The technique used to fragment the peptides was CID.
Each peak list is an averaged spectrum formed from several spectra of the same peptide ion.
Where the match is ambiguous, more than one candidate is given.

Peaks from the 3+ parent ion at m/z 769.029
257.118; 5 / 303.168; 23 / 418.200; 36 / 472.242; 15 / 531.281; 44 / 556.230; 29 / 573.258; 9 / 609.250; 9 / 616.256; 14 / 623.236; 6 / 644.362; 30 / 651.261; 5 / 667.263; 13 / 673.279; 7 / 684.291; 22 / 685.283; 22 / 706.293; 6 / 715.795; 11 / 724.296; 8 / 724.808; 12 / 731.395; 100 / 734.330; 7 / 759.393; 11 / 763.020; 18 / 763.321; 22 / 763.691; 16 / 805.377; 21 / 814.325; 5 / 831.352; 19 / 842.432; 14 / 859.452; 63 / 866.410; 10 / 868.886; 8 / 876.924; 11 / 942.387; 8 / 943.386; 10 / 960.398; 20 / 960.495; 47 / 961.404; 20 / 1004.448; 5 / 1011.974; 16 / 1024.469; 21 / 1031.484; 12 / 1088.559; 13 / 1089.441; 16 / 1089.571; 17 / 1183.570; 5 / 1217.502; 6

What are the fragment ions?
303.168 [y2], 418.200 [y3], 531.281 [y4], 644.362 [y5], 731.395 [y6], 859.452 [y7], 960.495 [y8], 1088.559 [y9], 556.230 [b4], 684.291 [b5], 831.352 [b6], 960.398 [b7], 1089.441 [b8], 1217.502 [b9], 842.432 [y7-17], 472.242 [y8-17^2+], 866.410 [y14-18^2+], 1011.974 [y16-18^2+], 667.263 [b5-17], 814.325 [b6-17], 942.387 [b7-18], 943.386 [b7-17], 763.020 [p-18^3+], 257.118 [int QQ], 961.404 [b7 isotope], 1089.571 [y9 isotope]

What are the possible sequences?
TYYQQFEEQQTQSLIDQR (prob. 0.99)

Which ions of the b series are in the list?
b4, b5, b6, b7, b8 and b9.

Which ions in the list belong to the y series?
y2, y3, y4, y5, y6, y7, y8 and y9.

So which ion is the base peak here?
Peak m/z 731.395 -> y6: the last 6 residues (SLIDQR), charge 1+.

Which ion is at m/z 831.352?
It is b6 at m/z 831.352: the first 6 residues (TYYQQF), charge 1+.